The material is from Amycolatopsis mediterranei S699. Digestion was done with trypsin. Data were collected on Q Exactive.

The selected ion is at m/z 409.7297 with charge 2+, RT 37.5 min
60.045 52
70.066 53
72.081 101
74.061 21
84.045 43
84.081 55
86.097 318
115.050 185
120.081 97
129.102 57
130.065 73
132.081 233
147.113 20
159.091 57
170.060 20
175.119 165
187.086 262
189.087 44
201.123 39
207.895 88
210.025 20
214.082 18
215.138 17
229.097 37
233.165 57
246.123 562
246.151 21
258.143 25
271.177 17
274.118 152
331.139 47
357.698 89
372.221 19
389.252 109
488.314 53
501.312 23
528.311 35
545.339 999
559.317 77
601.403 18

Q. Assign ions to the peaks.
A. 175.119 is y1+ +R | 389.252 is y3+ +TI | 488.314 is y4+ +V | 545.339 is y5+ +G | 274.118 is b2+ +SW | 331.139 is b3+ +G | 271.177 is y2-NH3+ | 372.221 is y3-NH3+ | 528.311 is y5-NH3+ | 357.698 is y6-NH3++ | 60.045 is a1+ | 246.123 is a2+ | 201.123 is int VT | 215.138 is int TI | 258.143 is int GVT | 72.081 is Imm-V | 74.061 is Imm-T | 86.097 is Imm-L/I | 159.091 is Imm-W

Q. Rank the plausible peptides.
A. SWGVTIR
Confidence: fairly high, 90%
Not ruled out: nothing close

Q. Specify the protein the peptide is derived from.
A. Acetyl-CoA synthetase (RAM_25435, A0A9R0NZN5), residues 337 to 343.

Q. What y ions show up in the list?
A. y1, y3, y4 and y5.

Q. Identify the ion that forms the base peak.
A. Assignment for m/z 545.339: y5+, i.e. the last 5 residues (GVTIR), charge 1+.